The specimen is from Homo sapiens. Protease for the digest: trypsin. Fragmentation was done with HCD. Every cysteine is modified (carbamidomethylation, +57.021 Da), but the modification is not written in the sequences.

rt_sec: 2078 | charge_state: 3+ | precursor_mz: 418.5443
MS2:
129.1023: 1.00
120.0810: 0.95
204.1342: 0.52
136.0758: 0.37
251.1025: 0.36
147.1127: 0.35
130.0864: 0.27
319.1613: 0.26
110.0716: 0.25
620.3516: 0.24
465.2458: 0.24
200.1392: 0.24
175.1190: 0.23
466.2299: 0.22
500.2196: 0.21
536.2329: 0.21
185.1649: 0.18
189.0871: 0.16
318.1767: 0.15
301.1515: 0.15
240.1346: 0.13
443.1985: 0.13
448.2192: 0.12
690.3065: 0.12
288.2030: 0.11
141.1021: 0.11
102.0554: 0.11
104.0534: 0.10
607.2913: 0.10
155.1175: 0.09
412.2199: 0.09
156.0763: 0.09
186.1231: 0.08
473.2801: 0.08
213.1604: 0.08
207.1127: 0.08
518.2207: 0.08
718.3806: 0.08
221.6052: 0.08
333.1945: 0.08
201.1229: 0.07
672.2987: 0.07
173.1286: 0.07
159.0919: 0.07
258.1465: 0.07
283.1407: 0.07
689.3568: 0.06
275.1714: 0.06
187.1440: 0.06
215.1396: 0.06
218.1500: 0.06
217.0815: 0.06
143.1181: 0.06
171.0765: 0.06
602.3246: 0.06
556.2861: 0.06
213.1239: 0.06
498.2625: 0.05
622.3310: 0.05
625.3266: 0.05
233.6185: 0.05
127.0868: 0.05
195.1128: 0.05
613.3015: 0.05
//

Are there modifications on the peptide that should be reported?
None to report.

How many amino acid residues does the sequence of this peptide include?
11 amino acid residues.

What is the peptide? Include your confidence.
* DYKEPGVFNGK: 99%

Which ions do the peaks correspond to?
[(147.11, "y1"), (204.13, "y2"), (318.18, "y3"), (465.25, "y4"), (718.38, "y7"), (536.23, "b4"), (690.31, "b6"), (129.10, "y1-H2O"), (130.09, "y1-NH3"), (186.12, "y2-H2O"), (301.15, "y3-NH3"), (448.22, "y4-NH3"), (518.22, "b4-H2O"), (672.30, "b6-H2O"), (251.10, "a2"), (240.13, "int(KE-H2O)"), (258.15, "int(KE)"), (412.22, "int(KEPG)"), (102.06, "Imm-E"), (120.08, "Imm-F"), (136.08, "Imm-Y")]

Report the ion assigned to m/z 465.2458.
m/z 465.2458 is due to y4, that is, the last 4 residues (FNGK), charge 1+.

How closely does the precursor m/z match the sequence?
Using the theoretical m/z of 418.5435, one obtains an error of +1.8 ppm.

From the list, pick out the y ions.
y1, y2, y3, y4 and y7.